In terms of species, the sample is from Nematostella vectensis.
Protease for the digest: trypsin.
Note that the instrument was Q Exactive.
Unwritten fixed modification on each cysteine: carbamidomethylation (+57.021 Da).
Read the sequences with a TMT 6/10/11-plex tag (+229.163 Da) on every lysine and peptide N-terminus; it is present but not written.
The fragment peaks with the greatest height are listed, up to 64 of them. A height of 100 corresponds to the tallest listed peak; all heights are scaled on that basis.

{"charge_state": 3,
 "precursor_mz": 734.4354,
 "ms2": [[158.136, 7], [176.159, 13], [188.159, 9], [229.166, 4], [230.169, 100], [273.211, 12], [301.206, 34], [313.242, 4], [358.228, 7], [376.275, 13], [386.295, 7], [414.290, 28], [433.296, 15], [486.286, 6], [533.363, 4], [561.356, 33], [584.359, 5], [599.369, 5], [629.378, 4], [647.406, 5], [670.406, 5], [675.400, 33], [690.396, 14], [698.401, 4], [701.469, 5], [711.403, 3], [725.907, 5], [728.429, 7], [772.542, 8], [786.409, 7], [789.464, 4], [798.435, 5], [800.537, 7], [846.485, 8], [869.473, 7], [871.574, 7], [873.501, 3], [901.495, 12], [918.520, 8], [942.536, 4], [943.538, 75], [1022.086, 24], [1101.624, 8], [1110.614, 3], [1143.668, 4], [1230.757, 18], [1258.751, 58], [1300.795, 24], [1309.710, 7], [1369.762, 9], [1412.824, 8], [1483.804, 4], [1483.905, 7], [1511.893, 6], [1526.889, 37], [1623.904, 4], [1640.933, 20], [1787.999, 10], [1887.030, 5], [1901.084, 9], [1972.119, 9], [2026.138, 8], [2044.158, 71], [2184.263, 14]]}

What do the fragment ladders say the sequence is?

Neutral precursor mass: 2200.284 Da, from m/z 734.4354 at charge 3+.

y ions in order from the C-terminus, measured from water plus a proton (19.018):
y1 376.275: +357.257 = K(+229.16)
y2 433.296: +57.021 = G
y4 690.396: +257.100 = a gap that fits A + W, or C(+57.02) + P, or E + Q (order open)
y5 789.464: +99.068 = V
y6 846.485: +57.021 = G
y7 943.538: +97.053 = P
y8 1300.795: +357.257 = K(+229.16)
y10 1526.889: +226.094 = a gap that fits E + P (order open)
y12 1787.999: +261.110 = a gap that fits F + N (order open)
y13 1901.084: +113.085 = L/I
Step from the last y ion to MH+: 300.21 = A with the terminal +229.16

b ladder, starting at 1.007 for a proton, read from the N-terminus:
b1 301.206: +300.199 = A with the terminal +229.16
b2 414.290: +113.084 = L/I
b3 561.356: +147.066 = F
b4 675.400: +114.044 = N
b6 901.495: +226.095 = a gap that fits E + P (order open)
b7 1258.751: +357.256 = K(+229.16)
b9 1412.824: +154.073 = a gap that fits G + P (order open)
b10 1511.893: +99.069 = V
b11 1640.933: +129.040 = E
Beyond the last b ion, up to the whole peptide (MH+, less water): 542.35 = a gap, left open

From b 1640.933, y 433.296 and the neutral mass: 128.07 = Q

So far the sequence reads ALFN[gap 226.095]KPGVEQGK, with masses in place of the unread parts. L stands for leucine or isoleucine, which have the same mass.

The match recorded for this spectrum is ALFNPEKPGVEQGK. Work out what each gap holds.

226.095 = PE (calculated 226.095)
The peptide's calculated mass is 2200.282 Da.

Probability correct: 0.99
Peak assignments: whole tag 230.17 | a1 273.21 | b1 301.21 | y1 376.28 | a2 386.30 | b2 414.29 | y2 433.30 | a3 533.36 | b3 561.36 | internal PEK 584.36 | a4 647.41 | b4 675.40 | y4 690.40 | b9-17^2 698.40 | precursor-18^3 728.43 | y5 789.46 | y6 846.49 | a6 873.50 | b6 901.50 | y13-17^2 942.54 | y7 943.54 | a7 1230.76 | b7 1258.75 | y8 1300.80 | b9 1412.82 | a10 1483.91 | b10 1511.89 | y10 1526.89 | b11-17 1623.90 | b11 1640.93 | y12 1788.00 | y13 1901.08